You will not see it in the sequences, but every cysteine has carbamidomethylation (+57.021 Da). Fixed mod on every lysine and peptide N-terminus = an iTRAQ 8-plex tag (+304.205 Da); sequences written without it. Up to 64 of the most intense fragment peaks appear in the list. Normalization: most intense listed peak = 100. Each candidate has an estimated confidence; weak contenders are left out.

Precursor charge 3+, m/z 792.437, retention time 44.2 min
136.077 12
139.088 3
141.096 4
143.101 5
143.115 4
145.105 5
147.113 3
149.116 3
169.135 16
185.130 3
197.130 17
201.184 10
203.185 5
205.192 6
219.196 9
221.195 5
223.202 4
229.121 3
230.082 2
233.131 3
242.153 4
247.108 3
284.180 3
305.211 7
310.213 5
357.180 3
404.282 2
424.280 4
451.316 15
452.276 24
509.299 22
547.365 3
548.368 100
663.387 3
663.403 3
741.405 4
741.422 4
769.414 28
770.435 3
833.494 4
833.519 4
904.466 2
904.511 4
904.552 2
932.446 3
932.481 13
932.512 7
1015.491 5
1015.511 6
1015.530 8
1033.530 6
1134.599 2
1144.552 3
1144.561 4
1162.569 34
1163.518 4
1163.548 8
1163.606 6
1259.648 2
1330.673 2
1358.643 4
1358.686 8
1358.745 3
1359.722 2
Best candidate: FGPYYTEPVIAGLDPK, probability 0.99
Theoretical neutral mass: 2374.3034 Da | Matched intensity: 66% | Bonds covered: 13 of 15 | Protein: Proteasome subunit beta (PSMB3, A0ABI7YQX7) | Position in protein: 100-115 | Protein's organism: Felis catus | Observed mass: 2374.289 Da | Residues the ladder does not order: P3-Y4, G12-L13
Peak identities: 451.316 y1, 548.368 y2, 663.403 y3, 833.494 y5, 904.552 y6, 452.276 b1, 509.299 b2, 769.414 b4, 932.481 b5, 1033.530 b6, 1162.569 b7, 1259.648 b8, 1358.686 b9, 663.387 y10-NH3(2+), 1015.511 b6-H2O, 1144.561 b7-H2O, 424.280 a1, 741.422 a4, 169.135 int. PV-CO, 197.130 int. PV, 310.213 int. PVI, 136.077 Imm-Y, 305.211 tag ion

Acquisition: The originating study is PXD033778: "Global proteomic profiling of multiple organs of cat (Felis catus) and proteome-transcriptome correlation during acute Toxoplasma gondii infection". Source organism: Felis catus. Recorded for this sample: time: 7 days post-infection. Digest: trypsin. For these measurements the instrument was TripleTOF 5600.